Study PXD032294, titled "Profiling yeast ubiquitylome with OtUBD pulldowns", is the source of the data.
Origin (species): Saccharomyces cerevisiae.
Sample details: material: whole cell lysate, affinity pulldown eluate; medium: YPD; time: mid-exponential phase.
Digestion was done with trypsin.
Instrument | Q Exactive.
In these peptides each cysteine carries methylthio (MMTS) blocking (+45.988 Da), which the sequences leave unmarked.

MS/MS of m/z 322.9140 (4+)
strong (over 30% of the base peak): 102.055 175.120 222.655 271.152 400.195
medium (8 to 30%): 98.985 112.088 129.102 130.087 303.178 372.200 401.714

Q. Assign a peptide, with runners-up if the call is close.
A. RNESNEDIRR (99%)

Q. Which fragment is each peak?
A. [(102.055, "E immonium"), (112.088, "R-NH3 immonium"), (175.120, "y1"), (222.655, "y3++"), (271.152, "b2"), (372.200, "a3"), (400.195, "b3"), (401.714, "y6++")]

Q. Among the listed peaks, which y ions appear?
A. y1, y3 and y6.

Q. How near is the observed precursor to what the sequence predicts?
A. Calculated m/z 322.9143 implies an error of -0.8 ppm.